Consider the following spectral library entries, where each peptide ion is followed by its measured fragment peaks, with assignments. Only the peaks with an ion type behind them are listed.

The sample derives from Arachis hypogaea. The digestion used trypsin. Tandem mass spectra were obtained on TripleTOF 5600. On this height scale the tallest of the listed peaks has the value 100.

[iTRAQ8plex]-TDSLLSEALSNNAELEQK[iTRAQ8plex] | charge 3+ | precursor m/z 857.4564
305.213 (48%) (whole tag), 451.327 (71%) (y1)
521.287 (100%) (b2), 608.325 (91%) (b3)
703.395 (58%) (b4-H2O), 721.398 (57%) (b4)
834.487 (48%) (b5), 921.513 (62%) (b6)
950.542 (50%) (y5), 1032.557 (40%) (b7-H2O)
1050.541 (64%) (b7), 1121.595 (57%) (b8)
Assignment confidence: very high

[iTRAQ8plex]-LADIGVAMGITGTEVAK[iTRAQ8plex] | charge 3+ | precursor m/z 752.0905
418.305 (41%) (b1), 451.318 (99%) (y1)
489.333 (33%) (b2), 522.352 (100%) (y2)
604.353 (80%) (b3), 621.428 (35%) (y3)
717.438 (49%) (b4), 774.464 (33%) (b5)
873.528 (30%) (b6), 944.579 (48%) (b7)
1132.619 (35%) (b9)
Assignment confidence: very high

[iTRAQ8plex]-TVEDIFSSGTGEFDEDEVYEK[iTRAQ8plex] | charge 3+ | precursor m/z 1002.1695
245.077 (17%) (int ED), 305.211 (13%) (whole tag)
406.262 (23%) (b1), 451.316 (42%) (y1)
505.331 (16%) (b2), 562.350 (10%) (y2-H2O)
580.369 (14%) (y2), 634.365 (18%) (b3)
731.375 (9%) (b4-H2O), 743.417 (50%) (y3)
749.386 (100%) (b4), 842.495 (13%) (y4)
862.478 (49%) (b5), 1009.563 (32%) (b6)
1078.571 (11%) (b7-H2O), 1086.542 (12%) (y6)
1096.571 (12%) (b7), 1330.631 (12%) (y8)
1477.691 (9%) (y9)
Assignment confidence: very high

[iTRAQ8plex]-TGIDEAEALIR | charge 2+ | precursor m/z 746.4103
175.118 (100%) (y1), 288.202 (30%) (y2)
305.214 (24%) (whole tag), 406.260 (32%) (b1)
463.289 (28%) (b2), 472.324 (43%) (y4)
672.403 (45%) (y6), 691.388 (39%) (b4)
801.462 (47%) (y7), 916.470 (48%) (y8)
1020.515 (30%) (b7), 1086.579 (47%) (y10)
Assignment confidence: very high